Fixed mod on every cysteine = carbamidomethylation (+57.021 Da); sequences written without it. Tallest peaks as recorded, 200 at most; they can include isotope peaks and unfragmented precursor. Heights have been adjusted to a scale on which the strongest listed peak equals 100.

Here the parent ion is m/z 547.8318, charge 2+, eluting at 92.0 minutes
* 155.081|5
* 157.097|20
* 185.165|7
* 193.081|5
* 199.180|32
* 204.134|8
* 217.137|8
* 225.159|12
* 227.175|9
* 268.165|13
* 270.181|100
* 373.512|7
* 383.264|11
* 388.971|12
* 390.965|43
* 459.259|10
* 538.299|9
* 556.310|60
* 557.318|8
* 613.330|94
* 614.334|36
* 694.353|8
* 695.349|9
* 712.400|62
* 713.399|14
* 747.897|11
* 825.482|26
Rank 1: GVLLVGPPGTGK
Chance of being right: 99%
Modifications: none
Elemental formula: C50H87N13O14
Calculated mass: 1093.6495 Da
Cleavages seen: 7 of 11
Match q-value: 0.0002
Neutral mass: 1093.649 Da
Peak identities:
204.134  y2 +GK
459.259  y5 +PGT
556.310  y6 +P
613.330  y7 +G
712.400  y8 +V
825.482  y9 +L
157.097  b2 +GV
270.181  b3 +L
383.264  b4 +L
538.299  y6-H2O
155.081  internal-GP
199.180  internal-LL-CO
227.175  internal-LL
557.318  y6 iso1
614.334  y7 iso1
713.399  y8 iso1

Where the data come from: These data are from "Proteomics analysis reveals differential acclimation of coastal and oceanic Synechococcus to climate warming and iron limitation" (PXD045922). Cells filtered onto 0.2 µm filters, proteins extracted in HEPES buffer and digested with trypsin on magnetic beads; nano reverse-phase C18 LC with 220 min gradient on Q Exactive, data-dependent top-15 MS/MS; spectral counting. Sample conditions: organism: Synechococcus sp; material: cells; medium: Aquil synthetic seawater. Digested with trypsin. The experiment used Q Exactive as its mass spectrometer.